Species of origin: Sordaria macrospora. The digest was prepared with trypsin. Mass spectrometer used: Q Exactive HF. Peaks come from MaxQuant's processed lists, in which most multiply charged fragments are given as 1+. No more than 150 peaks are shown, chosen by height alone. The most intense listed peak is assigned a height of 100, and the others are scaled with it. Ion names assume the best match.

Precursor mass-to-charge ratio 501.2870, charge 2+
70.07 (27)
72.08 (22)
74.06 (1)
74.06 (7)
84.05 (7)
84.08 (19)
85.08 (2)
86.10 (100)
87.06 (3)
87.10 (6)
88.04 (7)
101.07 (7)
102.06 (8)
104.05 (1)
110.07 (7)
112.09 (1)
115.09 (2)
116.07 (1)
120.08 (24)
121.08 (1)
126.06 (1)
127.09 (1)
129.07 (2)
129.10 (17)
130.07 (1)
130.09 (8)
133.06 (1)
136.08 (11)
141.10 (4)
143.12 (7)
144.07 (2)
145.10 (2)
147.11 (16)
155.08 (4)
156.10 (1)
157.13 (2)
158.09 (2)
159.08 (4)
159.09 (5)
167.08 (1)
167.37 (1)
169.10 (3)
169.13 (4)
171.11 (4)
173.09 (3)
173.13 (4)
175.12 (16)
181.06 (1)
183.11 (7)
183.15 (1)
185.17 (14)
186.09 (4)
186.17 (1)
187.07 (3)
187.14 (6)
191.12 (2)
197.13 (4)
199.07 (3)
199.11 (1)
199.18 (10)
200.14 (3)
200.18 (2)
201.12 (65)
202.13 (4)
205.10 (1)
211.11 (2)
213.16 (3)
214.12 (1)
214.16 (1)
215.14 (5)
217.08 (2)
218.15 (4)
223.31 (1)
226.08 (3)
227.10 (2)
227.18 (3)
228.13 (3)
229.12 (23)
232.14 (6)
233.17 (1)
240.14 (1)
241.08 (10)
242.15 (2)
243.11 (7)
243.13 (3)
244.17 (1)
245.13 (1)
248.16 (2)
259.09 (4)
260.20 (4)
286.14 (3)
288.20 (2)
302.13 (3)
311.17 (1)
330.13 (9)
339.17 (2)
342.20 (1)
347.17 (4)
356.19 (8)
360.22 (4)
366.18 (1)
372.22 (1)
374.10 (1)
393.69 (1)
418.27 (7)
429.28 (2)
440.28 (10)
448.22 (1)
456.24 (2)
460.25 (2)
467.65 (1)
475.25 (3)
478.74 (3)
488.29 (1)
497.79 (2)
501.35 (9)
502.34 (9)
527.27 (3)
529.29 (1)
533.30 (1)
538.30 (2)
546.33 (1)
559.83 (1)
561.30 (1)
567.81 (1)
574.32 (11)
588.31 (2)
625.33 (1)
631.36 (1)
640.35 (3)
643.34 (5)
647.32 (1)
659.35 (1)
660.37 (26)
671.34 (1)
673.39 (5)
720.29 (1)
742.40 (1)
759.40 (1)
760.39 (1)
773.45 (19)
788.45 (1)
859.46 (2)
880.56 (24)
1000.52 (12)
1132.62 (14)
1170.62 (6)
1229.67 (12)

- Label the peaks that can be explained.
    86.10 immonium L/I
  201.12 a2+
  660.37 y6+
  229.12 b2+
  84.08 immonium K-NH3
  773.45 y7+
  129.10 y1-H2O+
  147.11 y1+
  130.09 y1-NH3+
  356.19 int INQ
  84.05 immonium Q-NH3
  88.04 a1+
  418.27 y4+
  74.06 immonium T
  101.07 immonium Q
  87.10 immonium L/I iso1
  643.34 y6-NH3+
  202.13 a2+ iso1
  87.06 immonium N
  211.11 b2-H2O+
  248.16 y2+
  85.08 immonium K-NH3 iso1
  529.29 y5-NH3+
  342.20 b3+
  546.33 y5+

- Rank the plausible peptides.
  DLINQIGTK
Match probability: 0.99

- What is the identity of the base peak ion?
  m/z 86.10 represents immonium L/I, namely the immonium ion of leucine or isoleucine.

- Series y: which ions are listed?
  y1, y2, y4, y5, y6 and y7.

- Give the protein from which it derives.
  K Homology domain-containing protein (SMACR_06322, A0A8S9A2Y0), residues 201 to 209.

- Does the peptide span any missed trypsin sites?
  Missed sites: 0.